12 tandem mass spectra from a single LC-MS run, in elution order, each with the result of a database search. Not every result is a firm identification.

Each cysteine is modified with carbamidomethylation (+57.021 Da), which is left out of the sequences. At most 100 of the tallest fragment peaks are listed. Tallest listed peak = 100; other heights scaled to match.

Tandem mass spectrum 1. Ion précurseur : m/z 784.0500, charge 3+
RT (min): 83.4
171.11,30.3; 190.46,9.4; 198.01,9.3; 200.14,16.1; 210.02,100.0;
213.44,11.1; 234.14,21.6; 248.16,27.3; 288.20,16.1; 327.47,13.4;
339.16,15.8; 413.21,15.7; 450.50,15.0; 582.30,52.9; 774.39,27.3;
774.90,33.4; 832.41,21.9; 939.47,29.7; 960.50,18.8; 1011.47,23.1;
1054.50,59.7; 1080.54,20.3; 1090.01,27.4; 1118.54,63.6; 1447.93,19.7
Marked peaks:
| m/z | ion |
|---|---|
| 248.16 | y_2 +TK |
| 832.41 | y_9 |
| 960.50 | y_10 +K |
| 774.39 | y_15++ |
| 1054.50 | y_21++ |
| 1090.01 | y_22++ +A |
| 1118.54 | y_23++ +G |
| 171.11 | b_2 +IG |
| 774.90 | y_15++ 13C |
Hits:
- IGASGSDTLSEEEIKAGLGGNDTK picked at isotope +1 [0.90]
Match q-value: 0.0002; Taxon: Caenorhabditis elegans

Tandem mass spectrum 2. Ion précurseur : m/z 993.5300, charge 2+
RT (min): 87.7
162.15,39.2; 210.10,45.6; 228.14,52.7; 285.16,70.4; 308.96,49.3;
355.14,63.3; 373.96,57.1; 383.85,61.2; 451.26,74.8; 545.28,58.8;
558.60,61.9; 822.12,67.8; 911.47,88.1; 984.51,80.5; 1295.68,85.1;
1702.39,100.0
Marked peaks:
| m/z | ion |
|---|---|
| 451.26 | y_3 +YIR |
| 1295.68 | y_12 |
| 228.14 | b_2 +LN |
| 285.16 | b_3 +G |
| 984.51 | precursor-NH3++ |
Hits:
- LNGLYESGLKGSSVEYIR picked at isotope +1 [0.50]

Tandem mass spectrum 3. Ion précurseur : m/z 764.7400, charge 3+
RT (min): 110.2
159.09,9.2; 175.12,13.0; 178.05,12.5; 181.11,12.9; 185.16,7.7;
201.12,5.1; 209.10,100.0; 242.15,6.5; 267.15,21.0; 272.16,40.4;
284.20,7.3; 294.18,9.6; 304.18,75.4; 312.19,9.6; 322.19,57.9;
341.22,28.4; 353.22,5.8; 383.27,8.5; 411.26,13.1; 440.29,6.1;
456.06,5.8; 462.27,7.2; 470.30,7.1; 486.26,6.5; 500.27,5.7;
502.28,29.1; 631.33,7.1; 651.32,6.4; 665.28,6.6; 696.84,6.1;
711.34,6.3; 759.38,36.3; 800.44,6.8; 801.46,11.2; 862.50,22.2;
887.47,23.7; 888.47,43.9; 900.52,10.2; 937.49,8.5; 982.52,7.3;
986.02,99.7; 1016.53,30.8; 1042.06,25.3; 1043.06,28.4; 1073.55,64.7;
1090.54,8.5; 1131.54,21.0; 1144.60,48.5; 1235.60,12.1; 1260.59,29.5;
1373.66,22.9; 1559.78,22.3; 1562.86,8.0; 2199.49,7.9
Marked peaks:
| m/z | ion |
|---|---|
| 175.12 | y_1 +R |
| 502.28 | y_4 +PMV |
| 631.33 | y_5 +E |
| 759.38 | y_6 +Q |
| 887.47 | y_7 +K |
| 1016.53 | y_8 +E |
| 1131.54 | y_9 +D |
| 1260.59 | y_10 +E |
| 1373.66 | y_11 +L |
| 1559.78 | y_13 +SV |
| 1042.06 | y_18++ |
| 209.10 | b_2 +HA |
| 322.19 | b_3 +I |
| 304.18 | b_3-H2O |
| 201.12 | b_4-H2O++ |
| 801.46 | b_8-H2O |
| 900.52 | b_9-H2O |
| 181.11 | a_2 |
| 294.18 | internal IPT-H2O |
| 312.19 | internal IPT |
| 411.26 | internal PTLV |
| 888.47 | y_7 13C |
Hits:
- HAIPTLVSVLEDEKQEPMVR picked at isotope +1 [0.99]
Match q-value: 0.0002; Taxon: Caenorhabditis elegans

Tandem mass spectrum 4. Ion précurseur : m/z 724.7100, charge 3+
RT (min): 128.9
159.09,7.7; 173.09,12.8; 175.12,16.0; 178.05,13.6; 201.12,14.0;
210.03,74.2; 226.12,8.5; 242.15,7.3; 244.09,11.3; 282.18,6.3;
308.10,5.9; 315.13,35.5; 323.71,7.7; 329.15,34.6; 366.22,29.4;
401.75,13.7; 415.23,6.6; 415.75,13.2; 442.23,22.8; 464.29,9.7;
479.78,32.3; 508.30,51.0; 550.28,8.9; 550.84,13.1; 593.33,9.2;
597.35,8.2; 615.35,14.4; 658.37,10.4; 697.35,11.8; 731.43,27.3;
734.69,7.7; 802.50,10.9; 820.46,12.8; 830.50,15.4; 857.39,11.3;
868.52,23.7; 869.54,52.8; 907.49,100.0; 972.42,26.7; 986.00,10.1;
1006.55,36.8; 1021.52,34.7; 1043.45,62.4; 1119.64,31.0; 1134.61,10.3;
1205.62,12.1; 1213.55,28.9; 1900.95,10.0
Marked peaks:
| m/z | ion |
|---|---|
| 175.12 | y_1 +R |
| 550.28 | y_4 +MLM |
| 697.35 | y_5 +F |
| 857.39 | y_6 +C |
| 972.42 | y_7 +D |
| 1043.45 | y_8 +A |
| 1213.55 | y_10 +GL |
| 731.43 | b_7 |
| 366.22 | b_7++ |
| 830.50 | b_8 +V |
| 415.75 | b_8++ |
| 479.78 | b_9++ +Q |
| 508.30 | b_10++ +G |
| 802.50 | a_8 |
| 242.15 | internal GLA |
Hits:
- HRPIGLGVQGLADCFMLMR picked at isotope +1 [0.99]
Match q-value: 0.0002; Taxon: Caenorhabditis elegans

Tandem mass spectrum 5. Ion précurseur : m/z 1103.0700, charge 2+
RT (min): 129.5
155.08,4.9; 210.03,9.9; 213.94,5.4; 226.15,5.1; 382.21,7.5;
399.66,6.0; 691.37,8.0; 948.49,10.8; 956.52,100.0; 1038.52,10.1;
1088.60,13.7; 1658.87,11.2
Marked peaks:
| m/z | ion |
|---|---|
| 691.37 | y_6 |
| 1088.60 | y_11 |
| 1658.87 | y_16 |
| 956.52 | y_19++ +PGV |
| 155.08 | internal PG |
| 382.21 | internal PGVQ |
Hits:
- YEPGVQLNNTGGVLATASWVK picked at isotope +1 [0.60]

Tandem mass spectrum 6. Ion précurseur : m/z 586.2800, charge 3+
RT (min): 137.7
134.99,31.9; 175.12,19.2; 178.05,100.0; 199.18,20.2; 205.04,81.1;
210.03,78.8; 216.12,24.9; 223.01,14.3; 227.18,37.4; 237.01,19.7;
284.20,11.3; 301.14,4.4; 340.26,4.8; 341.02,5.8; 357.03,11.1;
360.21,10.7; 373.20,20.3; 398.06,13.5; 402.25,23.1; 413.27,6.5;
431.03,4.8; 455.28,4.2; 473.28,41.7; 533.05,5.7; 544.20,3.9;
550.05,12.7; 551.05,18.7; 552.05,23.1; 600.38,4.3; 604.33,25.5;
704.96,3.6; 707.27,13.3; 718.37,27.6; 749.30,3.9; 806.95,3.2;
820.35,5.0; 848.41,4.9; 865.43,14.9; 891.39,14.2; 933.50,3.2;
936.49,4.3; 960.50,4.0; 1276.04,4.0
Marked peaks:
| m/z | ion |
|---|---|
| 175.12 | y_1 +R |
| 402.25 | y_3 +VQ |
| 473.28 | y_4 +A |
| 604.33 | y_5 +M |
| 718.37 | y_6 +N |
| 865.43 | y_7 +F |
| 936.49 | y_8 +A |
| 544.20 | b_5 |
| 707.27 | b_6 +Y |
| 820.35 | b_7 +L |
| 891.39 | b_8 +A |
| 848.41 | y_7-NH3 |
Hits:
- APDMEYLAFNMAVQR picked at isotope +1 [0.99]
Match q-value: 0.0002; Taxon: Caenorhabditis elegans

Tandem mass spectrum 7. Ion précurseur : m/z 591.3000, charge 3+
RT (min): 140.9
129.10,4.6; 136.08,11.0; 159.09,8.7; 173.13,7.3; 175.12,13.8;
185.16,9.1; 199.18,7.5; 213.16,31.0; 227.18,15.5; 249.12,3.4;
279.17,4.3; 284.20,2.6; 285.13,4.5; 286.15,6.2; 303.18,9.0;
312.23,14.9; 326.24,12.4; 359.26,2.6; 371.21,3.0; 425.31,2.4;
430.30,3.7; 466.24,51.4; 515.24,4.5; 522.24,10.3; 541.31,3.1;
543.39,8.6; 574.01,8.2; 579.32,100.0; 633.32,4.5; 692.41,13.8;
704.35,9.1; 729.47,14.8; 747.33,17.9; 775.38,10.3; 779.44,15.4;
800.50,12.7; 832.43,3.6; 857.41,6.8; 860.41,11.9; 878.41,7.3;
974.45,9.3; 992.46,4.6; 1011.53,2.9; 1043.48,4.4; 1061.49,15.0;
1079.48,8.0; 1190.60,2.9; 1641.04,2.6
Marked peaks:
| m/z | ion |
|---|---|
| 175.12 | y_1 +R |
| 303.18 | y_2 +Q |
| 466.24 | y_3 +Y |
| 579.32 | y_4 +L |
| 692.41 | y_5 +I |
| 779.44 | y_6 +S |
| 992.46 | b_8 |
| 286.15 | y_2-NH3 |
| 747.33 | b_6-H2O |
| 860.41 | b_7-H2O |
| 974.45 | b_8-H2O |
| 1061.49 | b_9-H2O |
| 249.12 | a_2 |
| 199.18 | internal IL-CO |
| 227.18 | internal IL |
| 285.13 | internal FH |
| 136.08 | imm Y |
Hits:
- EFFHFGLNSILYQR picked at isotope +1 [0.99]
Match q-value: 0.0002; Taxon: Caenorhabditis elegans

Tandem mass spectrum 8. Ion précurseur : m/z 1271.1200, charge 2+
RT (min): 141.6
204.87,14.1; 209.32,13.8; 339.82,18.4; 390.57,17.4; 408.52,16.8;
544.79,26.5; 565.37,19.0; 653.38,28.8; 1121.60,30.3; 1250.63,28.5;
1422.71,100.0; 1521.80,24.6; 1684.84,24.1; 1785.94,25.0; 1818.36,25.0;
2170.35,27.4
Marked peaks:
| m/z | ion |
|---|---|
| 1121.60 | y_10 |
| 1250.63 | y_11 +E |
| 1422.71 | y_13 +TA |
| 1521.80 | y_14 +V |
| 1684.84 | y_15 +Y |
| 1785.94 | y_16 +T |
Hits:
- IADEYYTYVTAETTTACTVVLR picked at isotope +1 [0.90]
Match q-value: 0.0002; Taxon: Caenorhabditis elegans

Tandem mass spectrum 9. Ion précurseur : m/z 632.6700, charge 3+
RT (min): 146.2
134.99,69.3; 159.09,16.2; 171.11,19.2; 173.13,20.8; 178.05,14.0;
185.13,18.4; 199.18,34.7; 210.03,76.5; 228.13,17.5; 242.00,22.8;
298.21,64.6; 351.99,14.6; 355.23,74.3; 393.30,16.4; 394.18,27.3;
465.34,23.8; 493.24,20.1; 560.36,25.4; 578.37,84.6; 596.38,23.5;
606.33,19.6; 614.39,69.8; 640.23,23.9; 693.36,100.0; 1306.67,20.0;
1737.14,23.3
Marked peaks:
| m/z | ion |
|---|---|
| 394.18 | y_3 +CSK |
| 493.24 | y_4 +V |
| 606.33 | y_5 +L |
| 693.36 | y_6 +S |
| 1306.67 | y_12-H2O |
Hits:
- ETILNGAYLNLSLVCSK picked at isotope +1 [0.60]
- ETILN[Deamidated]GAYLNLSLVCSK [0.25]
Deamidation and a 13C precursor both add about 1 Da.
Taxon: Caenorhabditis elegans

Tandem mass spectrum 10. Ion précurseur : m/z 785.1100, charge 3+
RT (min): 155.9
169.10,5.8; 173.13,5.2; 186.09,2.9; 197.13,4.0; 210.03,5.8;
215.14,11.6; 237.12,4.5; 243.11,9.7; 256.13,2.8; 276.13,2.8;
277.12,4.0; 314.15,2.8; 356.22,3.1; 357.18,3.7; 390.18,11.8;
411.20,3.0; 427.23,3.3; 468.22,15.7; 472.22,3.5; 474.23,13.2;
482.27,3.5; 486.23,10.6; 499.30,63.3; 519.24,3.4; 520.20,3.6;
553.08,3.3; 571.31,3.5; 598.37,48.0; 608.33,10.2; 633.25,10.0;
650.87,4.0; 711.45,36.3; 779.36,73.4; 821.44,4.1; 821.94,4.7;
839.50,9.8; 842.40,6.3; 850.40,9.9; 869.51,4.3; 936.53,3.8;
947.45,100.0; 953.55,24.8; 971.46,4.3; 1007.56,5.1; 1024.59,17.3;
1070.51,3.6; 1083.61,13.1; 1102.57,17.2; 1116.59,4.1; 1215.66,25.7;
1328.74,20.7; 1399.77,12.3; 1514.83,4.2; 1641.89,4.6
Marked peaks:
| m/z | ion |
|---|---|
| 499.30 | y_4 |
| 598.37 | y_5 +V |
| 711.45 | y_6 +I |
| 839.50 | y_7 +Q |
| 953.55 | y_8 +N |
| 1024.59 | y_9 +A |
| 1083.61 | y_19++ |
| 1102.57 | b_10 |
| 1215.66 | b_11 +L |
| 608.33 | b_11++ |
| 1328.74 | b_12 +I |
| 1399.77 | b_13 +A |
| 1641.89 | b_15 +NQ |
| 821.44 | b_15++ |
| 482.27 | y_4-NH3 |
| 936.53 | y_8-NH3 |
| 1007.56 | y_9-NH3 |
| 169.10 | b_2-H2O |
| 256.13 | b_3-H2O |
| 357.18 | b_4-H2O |
| 186.09 | internal AN |
| 197.13 | internal VP |
| 215.14 | internal TL |
| 243.11 | internal NQ |
| 314.15 | internal ANQ |
| 356.22 | internal LEL |
| 427.23 | internal IANQ |
| 821.94 | b_15++ 13C |
Hits:
- VSSTLESRLELIANQIVPQVR picked at isotope +1 [0.90]
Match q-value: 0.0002; Taxon: Caenorhabditis elegans

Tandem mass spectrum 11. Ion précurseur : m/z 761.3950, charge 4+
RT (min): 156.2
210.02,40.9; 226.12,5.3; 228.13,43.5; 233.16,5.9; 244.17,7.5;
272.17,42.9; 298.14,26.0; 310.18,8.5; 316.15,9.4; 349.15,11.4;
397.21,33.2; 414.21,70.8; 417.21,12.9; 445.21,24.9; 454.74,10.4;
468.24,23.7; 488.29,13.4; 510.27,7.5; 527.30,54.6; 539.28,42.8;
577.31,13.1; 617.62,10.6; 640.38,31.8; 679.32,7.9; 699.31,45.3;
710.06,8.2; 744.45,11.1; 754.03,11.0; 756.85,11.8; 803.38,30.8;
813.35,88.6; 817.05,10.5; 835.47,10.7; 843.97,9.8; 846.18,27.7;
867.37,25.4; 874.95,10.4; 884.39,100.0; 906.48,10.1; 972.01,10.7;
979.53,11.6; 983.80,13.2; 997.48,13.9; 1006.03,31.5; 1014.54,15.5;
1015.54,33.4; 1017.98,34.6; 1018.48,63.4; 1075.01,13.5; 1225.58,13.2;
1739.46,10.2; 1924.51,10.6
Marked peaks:
| m/z | ion |
|---|---|
| 310.18 | y_2 +YK |
| 397.21 | y_3 +S |
| 468.24 | y_4 +A |
| 539.28 | y_5 +A |
| 699.31 | y_6 +C |
| 813.35 | y_7 +N |
| 884.39 | y_8 +A |
| 997.48 | y_9 +L |
| 228.13 | b_2 +IN |
| 414.21 | b_3 +W |
| 527.30 | b_4 +L |
| 640.38 | b_5 +I |
| 867.37 | y_8-NH3 |
| 510.27 | b_4-NH3 |
| 1014.54 | b_17-H2O++ |
Hits:
- INWLIKPYKPLFN[Deamidated]GWSSLANCAASYK [0.60]
- INWLIKPYKPLFNGWSSLANCAASYK picked at isotope +1 [0.30]
Deamidation and a 13C precursor both add about 1 Da.
Taxon: Caenorhabditis elegans

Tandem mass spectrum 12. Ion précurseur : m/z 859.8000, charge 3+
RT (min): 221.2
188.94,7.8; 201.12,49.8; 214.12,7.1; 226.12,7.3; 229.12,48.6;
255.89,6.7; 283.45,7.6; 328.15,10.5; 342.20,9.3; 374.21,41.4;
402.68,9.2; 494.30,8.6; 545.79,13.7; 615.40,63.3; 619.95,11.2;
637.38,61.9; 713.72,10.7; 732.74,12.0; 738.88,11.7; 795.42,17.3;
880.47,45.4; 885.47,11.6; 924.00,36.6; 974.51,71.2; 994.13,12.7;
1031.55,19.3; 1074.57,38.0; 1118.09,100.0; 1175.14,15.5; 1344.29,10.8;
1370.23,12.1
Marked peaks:
| m/z | ion |
|---|---|
| 374.21 | y_4 |
| 545.79 | y_11++ |
| 738.88 | y_15++ |
| 795.42 | y_16++ +L |
| 880.47 | y_18++ +GL |
| 974.51 | y_20++ +TS |
| 1074.57 | y_22++ +SL |
| 1118.09 | y_23++ +S |
| 229.12 | b_2 +DL |
| 342.20 | b_3 +I |
| 924.00 | b_18++ |
| 201.12 | a_2 |
Hits:
- DLISSLTSGLLTIGDRFGGALDGAAR picked at isotope +1 [0.90]
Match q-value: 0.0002

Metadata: Source organism: Caenorhabditis elegans. The study asks whether mild iron depletion, through frataxin silencing or the iron chelator bipyridine, protects C. elegans against hypoxia-, age- and proteotoxicity-induced neuromuscular decline, possibly by counteracting ferroptosis. Proteomics of worm lysates was used to examine the mechanism. Recorded for this sample: material: whole worms; extract: tryptic digest of worm lysate. Enzymatic digestion was performed using trypsin. The instrument was Q Exactive.